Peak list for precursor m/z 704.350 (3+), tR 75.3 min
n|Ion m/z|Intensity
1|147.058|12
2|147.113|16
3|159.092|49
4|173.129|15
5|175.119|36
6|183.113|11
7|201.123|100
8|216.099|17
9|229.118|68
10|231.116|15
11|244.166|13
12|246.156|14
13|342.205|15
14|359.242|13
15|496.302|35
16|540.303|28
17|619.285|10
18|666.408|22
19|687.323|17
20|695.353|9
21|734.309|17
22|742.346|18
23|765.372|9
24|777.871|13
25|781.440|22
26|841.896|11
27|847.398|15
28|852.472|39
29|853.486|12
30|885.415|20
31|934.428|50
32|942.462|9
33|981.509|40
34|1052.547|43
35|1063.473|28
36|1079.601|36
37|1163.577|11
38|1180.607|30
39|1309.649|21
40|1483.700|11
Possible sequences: {"DLLSGAAC(pam)EQAEADAVHLAR": "75%"}
Fragment ions: y1 = 175.12 | a2 = 201.12 | int SGA = 216.10 | b2 = 229.12 | y2 = 246.16 | b3 = 342.21 | y3 = 359.24 | y4 = 496.30 | y6 = 666.41 | y13++ = 742.35 | y14++ = 777.87 | y7 = 781.44 | y16++ = 841.90 | y8 = 852.47 | y17++ = 885.42 | y9 = 981.51 | y10 = 1052.55 | y11-NH3 = 1163.58 | y11 = 1180.61 | y12 = 1309.65 | y13 = 1483.70

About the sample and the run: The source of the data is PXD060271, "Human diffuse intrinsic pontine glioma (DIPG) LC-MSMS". This sample is of Homo sapiens origin. Sample conditions: material: cells; extract: anti-Flag immunoprecipitation. Protein cleavage by trypsin. Recorded with HCD fragmentation (instrument: Q Exactive HF).